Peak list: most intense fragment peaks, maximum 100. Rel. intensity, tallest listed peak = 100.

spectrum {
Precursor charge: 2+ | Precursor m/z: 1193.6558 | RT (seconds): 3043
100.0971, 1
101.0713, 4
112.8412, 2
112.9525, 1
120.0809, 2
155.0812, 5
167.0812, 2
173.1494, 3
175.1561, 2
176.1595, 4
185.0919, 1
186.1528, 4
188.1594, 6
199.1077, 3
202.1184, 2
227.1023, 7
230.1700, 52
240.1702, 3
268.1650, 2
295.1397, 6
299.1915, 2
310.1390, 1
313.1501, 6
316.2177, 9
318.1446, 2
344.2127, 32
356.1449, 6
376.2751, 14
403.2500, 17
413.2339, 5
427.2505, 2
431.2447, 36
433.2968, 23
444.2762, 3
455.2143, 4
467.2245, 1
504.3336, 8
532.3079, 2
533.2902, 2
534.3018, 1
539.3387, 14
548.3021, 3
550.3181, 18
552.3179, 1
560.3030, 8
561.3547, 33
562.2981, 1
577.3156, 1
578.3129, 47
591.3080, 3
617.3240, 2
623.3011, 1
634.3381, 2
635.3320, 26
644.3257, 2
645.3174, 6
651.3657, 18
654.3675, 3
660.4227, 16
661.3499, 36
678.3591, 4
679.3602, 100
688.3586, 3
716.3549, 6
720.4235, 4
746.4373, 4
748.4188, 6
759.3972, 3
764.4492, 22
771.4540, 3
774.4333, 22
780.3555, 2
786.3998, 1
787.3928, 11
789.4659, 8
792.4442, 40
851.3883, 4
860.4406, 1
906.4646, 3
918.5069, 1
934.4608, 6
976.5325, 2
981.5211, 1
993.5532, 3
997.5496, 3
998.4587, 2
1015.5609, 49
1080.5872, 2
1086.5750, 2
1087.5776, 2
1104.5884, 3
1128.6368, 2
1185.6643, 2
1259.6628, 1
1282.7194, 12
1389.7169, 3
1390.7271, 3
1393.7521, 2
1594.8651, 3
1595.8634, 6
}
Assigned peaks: 101.0713 imm. Q | 120.0809 imm. F | 155.0812 internal-PG | 167.0812 internal-PS-H2O | 185.0919 internal-PS | 199.1077 internal-PE-CO | 227.1023 internal-PE | 230.1700 tag ion | 268.1650 internal-PGI | 295.1397 internal-PSQ-H2O | 313.1501 internal-PSQ | 316.2177 a1+ | 344.2127 b1+ | 356.1449 internal-PEE | 376.2751 y1+ | 403.2500 a2+ | 413.2339 b2-H2O+ | 431.2447 b2+ | 433.2968 y2+ | 455.2143 internal-PEEV | 467.2245 internal-PSQPG | 504.3336 y3+ | 550.3181 a3+ | 560.3030 b3-H2O+ | 561.3547 y4+ | 578.3129 b3+ | 623.3011 internal-PGIPEE | 651.3657 a4+ | 660.4227 y5+ | 661.3499 b4-H2O+ | 679.3602 b4+ | 764.4492 a5+ | 771.4540 y6-H2O+ | 774.4333 b5-H2O+ | 789.4659 y6+ | 792.4442 b5+ | 918.5069 y7+ | 976.5325 b7+ | 997.5496 y8-H2O+ | 1015.5609 y8+ | 1086.5750 b8-H2O+ | 1087.5776 b8-H2O+ M+1 | 1104.5884 b8+ | 1128.6368 y9+ | 1185.6643 y10+ | 1282.7194 y11+ | 1393.7521 y12-NH3+ | 1594.8651 y14+ | 1595.8634 y14+ M+1
Best candidate: [TMT6plex]-NSFTIPSQPGIPEEVGAGK[TMT6plex]
Match probability: 99%
Molecular formula: C101[13C]8H174N24[15N]2O33
Monoisotopic mass: 2385.2946 Da
Precursor mass error: +1.0 ppm
Intensity explained: 79%
Taxon: Mus musculus
Observed mass: 2385.297 Da
Order taken from the database: P6-S7

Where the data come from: Sample organism: Mus musculus. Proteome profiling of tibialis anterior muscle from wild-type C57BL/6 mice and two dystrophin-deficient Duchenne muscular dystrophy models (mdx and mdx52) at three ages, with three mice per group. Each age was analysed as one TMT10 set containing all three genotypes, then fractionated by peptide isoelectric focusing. The sample: strain: C57BL/6 background; material: tibialis anterior muscle; health: mixed: healthy and Duchenne muscular dystrophy models; multiplexed genotypes: wild type, mdx, mdx52 (3 mice each); fraction: IEF fraction 57. Proteolysis: trypsin. Instrument = Q Exactive; fragmentation = HCD.